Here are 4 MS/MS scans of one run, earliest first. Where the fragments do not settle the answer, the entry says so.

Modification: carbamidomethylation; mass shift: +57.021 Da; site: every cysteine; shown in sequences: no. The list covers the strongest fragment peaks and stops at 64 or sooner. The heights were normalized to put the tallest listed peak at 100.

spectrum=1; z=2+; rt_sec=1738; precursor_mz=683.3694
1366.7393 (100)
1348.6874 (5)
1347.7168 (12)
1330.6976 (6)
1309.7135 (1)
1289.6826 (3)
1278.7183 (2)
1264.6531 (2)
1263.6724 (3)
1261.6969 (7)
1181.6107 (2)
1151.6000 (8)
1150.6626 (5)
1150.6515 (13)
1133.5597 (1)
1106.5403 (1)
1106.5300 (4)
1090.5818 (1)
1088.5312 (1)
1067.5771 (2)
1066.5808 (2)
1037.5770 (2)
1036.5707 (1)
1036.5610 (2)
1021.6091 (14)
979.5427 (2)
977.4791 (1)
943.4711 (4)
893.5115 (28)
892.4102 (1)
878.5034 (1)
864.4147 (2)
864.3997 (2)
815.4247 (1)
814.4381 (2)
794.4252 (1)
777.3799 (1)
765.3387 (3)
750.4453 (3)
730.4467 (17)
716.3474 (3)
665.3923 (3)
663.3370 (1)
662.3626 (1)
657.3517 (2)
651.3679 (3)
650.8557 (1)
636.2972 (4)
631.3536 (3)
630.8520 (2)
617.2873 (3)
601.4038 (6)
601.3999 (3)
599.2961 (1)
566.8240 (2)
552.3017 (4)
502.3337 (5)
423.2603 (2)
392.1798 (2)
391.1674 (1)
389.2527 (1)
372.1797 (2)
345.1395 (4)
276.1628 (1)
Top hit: SQEKYEVLLTR, 0.50; SQEKYEVILTR, 0.50
Explained peaks (top candidate): y2 276.1628, y3 389.2527, y4 502.3337, y5 601.4038, y6 730.4467, y7 893.5115, y8 1021.6091, y9 1150.6515, y10 1278.7183, b3 345.1395, b5 636.2972, b6 765.3387, b7 864.4147, b8 977.4791, b9 1090.5818, y9-H2O²⁺ 566.8240, y10-NH3 1261.6969, y10-H2O²⁺ 630.8520, y10-NH3²⁺ 631.3536, internal YEV 392.1798
Probably co-isolated: GKDSTQVVEYLK [z=2] - y3 423.2603, y4 552.3017, b6 617.2873, y5 651.3679, y6 750.4453, b8 815.4247, y7 878.5034, y8 979.5427, y9 1066.5808, y10 1181.6107

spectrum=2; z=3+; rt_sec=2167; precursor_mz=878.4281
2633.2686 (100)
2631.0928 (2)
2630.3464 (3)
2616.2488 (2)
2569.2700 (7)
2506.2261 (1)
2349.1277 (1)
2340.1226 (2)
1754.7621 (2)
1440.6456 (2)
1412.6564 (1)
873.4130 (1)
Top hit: GGGLSADAHHMTAPHPEGLGAYLVM(ox)K, 0.55; something else, 0.45
Explained peaks: y22 2349.1277, b15 1440.6456, b24 2340.1226, a15 1412.6564, parent 2633.2686

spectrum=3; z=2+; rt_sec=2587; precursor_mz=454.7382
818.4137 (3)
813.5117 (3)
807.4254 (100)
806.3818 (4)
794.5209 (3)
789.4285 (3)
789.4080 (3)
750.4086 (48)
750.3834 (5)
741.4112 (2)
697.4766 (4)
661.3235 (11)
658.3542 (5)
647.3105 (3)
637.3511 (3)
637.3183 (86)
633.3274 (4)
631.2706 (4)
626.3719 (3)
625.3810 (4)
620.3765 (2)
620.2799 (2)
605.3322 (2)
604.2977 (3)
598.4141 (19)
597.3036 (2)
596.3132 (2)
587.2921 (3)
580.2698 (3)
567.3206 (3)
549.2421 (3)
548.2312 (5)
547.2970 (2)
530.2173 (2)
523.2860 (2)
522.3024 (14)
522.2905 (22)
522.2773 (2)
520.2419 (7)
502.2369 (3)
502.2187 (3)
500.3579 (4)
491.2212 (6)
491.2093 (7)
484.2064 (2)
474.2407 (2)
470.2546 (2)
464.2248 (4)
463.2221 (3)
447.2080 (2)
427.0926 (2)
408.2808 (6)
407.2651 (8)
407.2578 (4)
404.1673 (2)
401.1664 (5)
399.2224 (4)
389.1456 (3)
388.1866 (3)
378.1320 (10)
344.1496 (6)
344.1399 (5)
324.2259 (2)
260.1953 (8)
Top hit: TGLDDFLK, 0.99
Backbone bonds with an ion: 6 of 7
Explained peaks: y2 260.1953, y3 407.2651, y4 522.2905, y5 637.3183, y6 750.4086, y7 807.4254, b5 502.2187, y7-H2O 789.4080, b5-H2O 484.2064, b6-H2O 631.2706, internal DDF 378.1320, internal GLDD 401.1664

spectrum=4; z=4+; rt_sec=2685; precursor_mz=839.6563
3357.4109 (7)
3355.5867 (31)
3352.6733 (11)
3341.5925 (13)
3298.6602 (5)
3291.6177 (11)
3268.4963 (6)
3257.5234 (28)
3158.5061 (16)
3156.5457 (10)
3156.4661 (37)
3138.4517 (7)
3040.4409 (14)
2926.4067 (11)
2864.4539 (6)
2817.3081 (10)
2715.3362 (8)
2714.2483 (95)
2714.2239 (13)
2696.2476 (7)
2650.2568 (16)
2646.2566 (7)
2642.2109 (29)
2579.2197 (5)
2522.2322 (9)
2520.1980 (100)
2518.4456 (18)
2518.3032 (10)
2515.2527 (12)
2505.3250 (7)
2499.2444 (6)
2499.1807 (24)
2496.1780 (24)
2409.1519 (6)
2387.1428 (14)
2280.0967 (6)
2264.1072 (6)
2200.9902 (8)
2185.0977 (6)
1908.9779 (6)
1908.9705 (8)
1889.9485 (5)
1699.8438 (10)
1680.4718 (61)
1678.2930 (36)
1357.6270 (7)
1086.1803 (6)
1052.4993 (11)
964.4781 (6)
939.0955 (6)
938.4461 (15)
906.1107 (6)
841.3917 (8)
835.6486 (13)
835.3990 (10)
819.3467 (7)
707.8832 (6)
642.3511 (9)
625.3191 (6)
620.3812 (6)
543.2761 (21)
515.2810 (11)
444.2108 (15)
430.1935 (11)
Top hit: VTDNLVAM(ox)SEEFNHGIKDFDLNDDTMLKK, 0.90
Backbone bonds with an ion: 12 of 28
Explained peaks: y5 620.3812, y8 964.4781, y16 1889.9485, y19 2280.0967, y20 2409.1519, y21 2496.1780, y23 2714.2483, y23²⁺ 1357.6270, y24³⁺ 938.4461, y25 2926.4067, y26 3040.4409, y27³⁺ 1052.4993, y28³⁺ 1086.1803, b4 430.1935, b5 543.2761, b6 642.3511, y22-CH4SO 2579.2197, y23-CH4SO 2650.2568, y23-H2O 2696.2476, y27-NH3 3138.4517, b6-NH3 625.3191, a5 515.2810, parent-NH3⁴⁺ 835.3990, parent²⁺ 1678.2930, parent 3355.5867, internal TDNL 444.2108, parent-NH3⁴⁺ iso1 835.6486

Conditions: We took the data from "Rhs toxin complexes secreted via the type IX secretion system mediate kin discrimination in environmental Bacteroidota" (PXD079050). The sample under study is from Chryseobacterium nematophagum. Conditions of this sample: material: culture supernatant (secreted proteins); time: overnight culture; extract: TCA precipitation. Proteins were proteolysed with trypsin. Instrument = timsTOF HT.